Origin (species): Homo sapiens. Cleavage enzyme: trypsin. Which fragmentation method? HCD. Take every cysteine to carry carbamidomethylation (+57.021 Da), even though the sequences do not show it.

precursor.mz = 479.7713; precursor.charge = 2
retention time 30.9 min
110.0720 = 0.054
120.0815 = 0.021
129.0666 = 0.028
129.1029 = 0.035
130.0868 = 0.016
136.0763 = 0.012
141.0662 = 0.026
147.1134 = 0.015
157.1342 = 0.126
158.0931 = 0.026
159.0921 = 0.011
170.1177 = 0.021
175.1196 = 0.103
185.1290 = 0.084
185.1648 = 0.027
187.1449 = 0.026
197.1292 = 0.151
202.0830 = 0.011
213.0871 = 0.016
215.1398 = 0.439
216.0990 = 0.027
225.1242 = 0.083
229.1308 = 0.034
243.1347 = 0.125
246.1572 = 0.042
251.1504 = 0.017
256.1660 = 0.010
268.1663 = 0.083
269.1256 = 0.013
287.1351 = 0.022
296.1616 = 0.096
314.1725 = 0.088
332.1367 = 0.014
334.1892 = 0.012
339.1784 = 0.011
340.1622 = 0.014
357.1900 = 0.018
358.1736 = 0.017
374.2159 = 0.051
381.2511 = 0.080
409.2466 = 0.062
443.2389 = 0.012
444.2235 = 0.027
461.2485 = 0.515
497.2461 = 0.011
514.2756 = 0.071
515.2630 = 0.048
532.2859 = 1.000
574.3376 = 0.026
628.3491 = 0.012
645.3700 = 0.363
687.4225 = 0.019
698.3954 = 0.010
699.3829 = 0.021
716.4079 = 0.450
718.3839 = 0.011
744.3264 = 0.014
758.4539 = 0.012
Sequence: ELALASQAR (confidence 0.99)
Modifications: none | Molecular formula: C40H71N13O14 | Explained intensity: 83% | Order taken from the database: E1-L2
Interpreted peaks:
110.0720 = 0.054 ?
120.0815 = 0.021 ?
129.0666 = 0.028 ?
129.1029 = 0.035 ?
130.0868 = 0.016 ?
136.0763 = 0.012 ?
141.0662 = 0.026 ?
147.1134 = 0.015 ?
157.1342 = 0.126 internal LA-CO
158.0931 = 0.026 y1-NH3+
159.0921 = 0.011 ?
170.1177 = 0.021 ?
175.1196 = 0.103 y1+
185.1290 = 0.084 internal LA
185.1648 = 0.027 ?
187.1449 = 0.026 ?
197.1292 = 0.151 ?
202.0830 = 0.011 ?
213.0871 = 0.016 ?
215.1398 = 0.439 a2+
216.0990 = 0.027 internal SQ
225.1242 = 0.083 b2-H2O+
229.1308 = 0.034 y2-NH3+
243.1347 = 0.125 b2+
246.1572 = 0.042 y2+
251.1504 = 0.017 ?
256.1660 = 0.010 internal ALA
268.1663 = 0.083 ?
269.1256 = 0.013 internal ASQ-H2O
287.1351 = 0.022 internal ASQ
296.1616 = 0.096 b3-H2O+
314.1725 = 0.088 b3+
332.1367 = 0.014 ?
334.1892 = 0.012 ?
339.1784 = 0.011 ?
340.1622 = 0.014 ?
357.1900 = 0.018 y3-NH3+
358.1736 = 0.017 internal ASQA
374.2159 = 0.051 y3+
381.2511 = 0.080 ?
409.2466 = 0.062 b4-H2O+
443.2389 = 0.012 y4-H2O+
444.2235 = 0.027 y4-NH3+
461.2485 = 0.515 y4+
497.2461 = 0.011 ?
514.2756 = 0.071 y5-H2O+
515.2630 = 0.048 y5-NH3+
532.2859 = 1.000 y5+
574.3376 = 0.026 ?
628.3491 = 0.012 y6-NH3+
645.3700 = 0.363 y6+
687.4225 = 0.019 ?
698.3954 = 0.010 y7-H2O+
699.3829 = 0.021 y7-NH3+
716.4079 = 0.450 y7+
718.3839 = 0.011 ?
744.3264 = 0.014 ?
758.4539 = 0.012 ?